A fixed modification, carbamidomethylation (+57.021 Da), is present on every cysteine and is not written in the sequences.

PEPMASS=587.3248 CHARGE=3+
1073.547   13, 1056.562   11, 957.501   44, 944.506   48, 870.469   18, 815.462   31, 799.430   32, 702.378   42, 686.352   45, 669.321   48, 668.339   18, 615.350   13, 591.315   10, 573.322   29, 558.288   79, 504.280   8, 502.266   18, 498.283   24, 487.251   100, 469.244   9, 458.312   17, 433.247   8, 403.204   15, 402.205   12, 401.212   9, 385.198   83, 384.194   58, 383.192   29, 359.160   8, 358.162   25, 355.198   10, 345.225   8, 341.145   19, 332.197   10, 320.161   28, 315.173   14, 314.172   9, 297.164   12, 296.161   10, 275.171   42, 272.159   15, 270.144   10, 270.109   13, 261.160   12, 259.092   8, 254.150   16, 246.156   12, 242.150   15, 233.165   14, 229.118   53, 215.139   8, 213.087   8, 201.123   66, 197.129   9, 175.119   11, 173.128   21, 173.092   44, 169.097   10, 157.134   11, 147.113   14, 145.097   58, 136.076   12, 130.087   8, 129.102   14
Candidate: TAFLASLVSALQAPDGAK (firm)
Modifications: none | Precursor error: +0.6 ppm | Cleavages seen: 14 of 17 | Order not shown by the fragments: T1-A2, P14-D15, G16-A17
Interpreted peaks:
129.102 y1-H2O+
130.087 y1-NH3+
145.097 a2+
147.113 y1+
169.097 int AP
173.092 b2+
201.123 y2-NH3+
213.087 int PD
233.165 int FL-CO
242.150 int LQ
254.150 int LAS-H2O
261.160 int FL
270.109 int PDG
272.159 int LAS
275.171 y3+
320.161 b3+
332.197 int AFL
341.145 int APDG
433.247 b4+
469.244 y5-H2O+
487.251 y5+
504.280 b5+
558.288 y6+
591.315 b6+
668.339 y7-H2O+
669.321 y7-NH3+
686.352 y7+
799.430 y8+
870.469 y9+
957.501 y10+
1056.562 y11+

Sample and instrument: Species: Homo sapiens. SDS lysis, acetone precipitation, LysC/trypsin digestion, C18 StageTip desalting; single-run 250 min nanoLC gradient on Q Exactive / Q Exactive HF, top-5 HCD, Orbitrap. The digestion used trypsin. Fragmentation type: HCD.